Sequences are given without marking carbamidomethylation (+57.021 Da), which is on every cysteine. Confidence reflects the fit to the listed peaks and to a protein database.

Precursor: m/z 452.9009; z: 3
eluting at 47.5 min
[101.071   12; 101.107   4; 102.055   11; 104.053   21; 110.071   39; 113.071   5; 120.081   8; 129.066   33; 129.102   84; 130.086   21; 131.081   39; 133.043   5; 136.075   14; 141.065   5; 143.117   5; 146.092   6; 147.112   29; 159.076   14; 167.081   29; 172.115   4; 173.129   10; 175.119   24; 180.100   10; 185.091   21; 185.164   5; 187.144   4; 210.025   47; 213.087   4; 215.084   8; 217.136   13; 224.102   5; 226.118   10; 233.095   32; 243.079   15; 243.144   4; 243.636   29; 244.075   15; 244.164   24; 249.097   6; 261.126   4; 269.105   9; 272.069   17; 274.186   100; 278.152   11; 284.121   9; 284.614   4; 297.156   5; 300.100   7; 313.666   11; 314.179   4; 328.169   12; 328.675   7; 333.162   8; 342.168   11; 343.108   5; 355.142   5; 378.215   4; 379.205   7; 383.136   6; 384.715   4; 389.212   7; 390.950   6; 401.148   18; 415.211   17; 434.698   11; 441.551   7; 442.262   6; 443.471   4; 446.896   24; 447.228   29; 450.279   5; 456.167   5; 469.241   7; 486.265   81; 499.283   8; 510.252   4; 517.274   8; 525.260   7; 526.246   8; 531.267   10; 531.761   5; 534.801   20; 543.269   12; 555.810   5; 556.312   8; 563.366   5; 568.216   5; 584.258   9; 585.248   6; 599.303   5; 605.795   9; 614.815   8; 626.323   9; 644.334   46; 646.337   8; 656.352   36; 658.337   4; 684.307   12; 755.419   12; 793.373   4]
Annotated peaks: y1 = 147.11 | y2 = 278.15 | y3 = 415.21 | y4 = 543.27 | y5 = 656.35 | y6 = 755.42 | y6++ = 378.22 | y7++ = 442.26 | y8++ = 499.28 | y9++ = 534.80 | y10++ = 614.82 | b10++ = 605.80 | y1-H2O = 129.10 | y1-NH3 = 130.09 | y2-NH3 = 261.13 | y4-H2O = 525.26 | y4-NH3 = 526.25 | b2-NH3 = 272.07 | b3-NH3 = 343.11 | b4-H2O = 456.17 | b5-H2O = 584.26 | b5-NH3 = 585.25 | b6-NH3 = 684.31 | b6-H2O++ = 342.17 | b9-H2O++ = 531.27 | b9-NH3++ = 531.76 | a1 = 101.07 | prec-H2O+++ = 446.90 | prec-NH3+++ = 447.23 | internal ANK = 314.18 | internal LQH = 379.21 | imm. K = 101.11 | imm. M = 104.05 | imm. H = 110.07 | imm. C(cam) = 133.04
Match: QCANKVLQHMK (confidence 0.99)
Mods: only the fixed ones; Molecular formula: C56H97N19O16S2; Precursor mass error: +0.5 ppm; Share of listed intensity explained: 37%; Backbone bonds with an ion: 10 of 10; Precursor neutral mass: 1355.681 Da

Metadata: The study's record names Homo sapiens and Mus musculus. The digestion used trypsin. Instrument | Q Exactive.